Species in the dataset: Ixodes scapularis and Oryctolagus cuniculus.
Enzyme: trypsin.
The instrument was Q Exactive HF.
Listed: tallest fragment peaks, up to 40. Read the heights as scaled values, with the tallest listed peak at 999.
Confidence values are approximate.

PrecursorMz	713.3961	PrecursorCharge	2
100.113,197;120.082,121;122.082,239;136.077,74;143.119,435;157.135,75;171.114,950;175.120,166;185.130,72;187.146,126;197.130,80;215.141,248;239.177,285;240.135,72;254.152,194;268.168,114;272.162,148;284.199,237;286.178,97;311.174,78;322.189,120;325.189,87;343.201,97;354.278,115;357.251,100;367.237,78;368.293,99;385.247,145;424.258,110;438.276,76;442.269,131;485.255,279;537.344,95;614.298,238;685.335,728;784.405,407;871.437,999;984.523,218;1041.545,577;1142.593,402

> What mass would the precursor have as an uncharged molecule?
A neutral mass of 1424.778 Da follows from (m/z − 1.00728) × 2.

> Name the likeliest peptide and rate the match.
VALTGLSVAEYFR, very strong

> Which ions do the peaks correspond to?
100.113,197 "none";120.082,121 "imm(F)";122.082,239 "none";136.077,74 "imm(Y)";143.119,435 "a2";157.135,75 "AL-CO internal";171.114,950 "b2";175.120,166 "y1";185.130,72 "AL internal";187.146,126 "LT-CO internal";197.130,80 "LT-H2O internal";215.141,248 "LT internal";239.177,285 "none";240.135,72 "none";254.152,194 "LTG-H2O internal";268.168,114 "ALT-H2O internal";272.162,148 "LTG internal";284.199,237 "b3";286.178,97 "ALT internal";311.174,78 "none";322.189,120 "y2";325.189,87 "none";343.201,97 "ALTG internal";354.278,115 "none";357.251,100 "a4";367.237,78 "b4-H2O";368.293,99 "none";385.247,145 "b4";424.258,110 "b5-H2O";438.276,76 "none";442.269,131 "b5";485.255,279 "y3";537.344,95 "b6-H2O";614.298,238 "y4";685.335,728 "y5";784.405,407 "y6";871.437,999 "y7";984.523,218 "y8";1041.545,577 "y9";1142.593,402 "y10"

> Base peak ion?
Ion: y7. m/z: 871.437. Corresponds to the last 7 residues (SVAEYFR), charge 1+.

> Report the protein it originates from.
ATP synthase subunit beta (IscW_ISCW012509, B7QE46, Ixodes scapularis), residues 317 to 329.

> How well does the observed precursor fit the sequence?
The mass error is +7.9 ppm, as the calculated m/z is 713.3905.